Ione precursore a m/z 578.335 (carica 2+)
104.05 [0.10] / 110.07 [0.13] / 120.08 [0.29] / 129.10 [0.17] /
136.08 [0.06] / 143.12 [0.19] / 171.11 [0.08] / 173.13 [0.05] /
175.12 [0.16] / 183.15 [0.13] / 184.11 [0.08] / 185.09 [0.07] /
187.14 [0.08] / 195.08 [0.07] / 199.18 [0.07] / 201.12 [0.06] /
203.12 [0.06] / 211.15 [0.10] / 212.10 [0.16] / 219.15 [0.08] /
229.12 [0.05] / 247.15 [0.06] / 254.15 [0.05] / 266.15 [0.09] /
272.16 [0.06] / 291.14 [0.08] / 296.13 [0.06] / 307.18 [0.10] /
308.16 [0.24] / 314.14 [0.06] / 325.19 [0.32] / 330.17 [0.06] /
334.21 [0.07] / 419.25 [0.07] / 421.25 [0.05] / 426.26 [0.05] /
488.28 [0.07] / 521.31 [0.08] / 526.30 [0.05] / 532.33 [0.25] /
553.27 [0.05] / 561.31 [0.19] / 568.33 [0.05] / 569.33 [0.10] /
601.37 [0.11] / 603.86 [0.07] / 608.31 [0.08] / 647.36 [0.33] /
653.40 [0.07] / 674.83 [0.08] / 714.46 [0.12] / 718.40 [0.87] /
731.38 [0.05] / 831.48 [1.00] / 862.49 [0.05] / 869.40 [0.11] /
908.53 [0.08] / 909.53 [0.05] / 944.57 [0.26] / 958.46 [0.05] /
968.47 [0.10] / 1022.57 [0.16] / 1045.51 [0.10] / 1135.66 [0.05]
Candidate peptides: {"NPLLADLMLR": "confident"}
Modified residues: none | Elemental formula: C51H90N14O14S | Share of listed intensity explained: 55% | Backbone bonds with an ion: 8 of 9 | Source protein: HTH arsR-type domain-containing protein (MMP0460, Q6M013) | Species: Methanococcus maripaludis | Observed mass: 1154.655 Da | Order not fixed by the main ion series: M8-L9
Peak assignments: 175.12 y1 | 419.25 y3 | 532.33 y4 | 647.36 y5 | 718.40 y6 | 831.48 y7 | 944.57 y8 | 521.31 y9++ | 212.10 b2 | 325.19 b3 | 195.08 b2-NH3 | 307.18 b3-H2O | 308.16 b3-NH3 | 421.25 b4-NH3 | 184.11 a2 | 569.33 precursor-H2O++ | 183.15 internal-PL-CO | 201.12 internal-DL-CO | 211.15 internal-PL | 229.12 internal-DL | 104.05 Imm-M

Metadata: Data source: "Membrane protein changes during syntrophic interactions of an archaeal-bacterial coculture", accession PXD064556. Organisms in this study: Nitratidesulfovibrio vulgaris str. Hildenborough and Methanococcus maripaludis S2. Recorded for this sample: material: whole cells; medium: CCMA medium, anaerobic, 37 °C; time: stationary phase. The protease here was trypsin. Acquisition: HCD on Orbitrap Exploris 480.